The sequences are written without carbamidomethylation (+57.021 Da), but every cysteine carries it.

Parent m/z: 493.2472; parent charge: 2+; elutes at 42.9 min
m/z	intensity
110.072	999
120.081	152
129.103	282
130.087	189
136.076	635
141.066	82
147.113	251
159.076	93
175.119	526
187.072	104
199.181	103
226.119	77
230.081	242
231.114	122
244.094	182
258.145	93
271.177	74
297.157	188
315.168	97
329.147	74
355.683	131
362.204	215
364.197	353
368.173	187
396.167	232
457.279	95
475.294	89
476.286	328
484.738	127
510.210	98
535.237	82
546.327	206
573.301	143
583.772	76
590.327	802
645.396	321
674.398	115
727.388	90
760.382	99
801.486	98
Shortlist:
  [Gln->pyro-Glu]-QFHNSTIR 0.99
Modified residues: cyclisation to pyroglutamate on the N-terminus
Chemical formula: C43H64N14O13
Explained intensity: 52%
Bonds covered: 4 of 7
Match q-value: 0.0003
Precursor neutral mass: 984.480 Da
Peak annotations: 110.072 = Imm-H, 120.081 = Imm-F, 175.119 = y1, 231.114 = a2, 271.177 = y2-NH3, 355.683 = y6-NH3++, 364.197 = y6++, 368.173 = a3, 396.167 = b3, 476.286 = y4, 484.738 = precursor-NH3++, 510.210 = b4, 573.301 = y5-NH3, 590.327 = y5, 727.388 = y6

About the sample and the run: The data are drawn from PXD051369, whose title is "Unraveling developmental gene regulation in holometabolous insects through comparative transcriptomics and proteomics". In terms of species, the sample is from Bombyx mori. Sample details: material: whole animal; time: pupa, day 3 post-pupation; stage: pupa. Proteolytic enzyme: trypsin. The mass spectrometer used was Orbitrap Exploris 480, with HCD as the fragmentation method.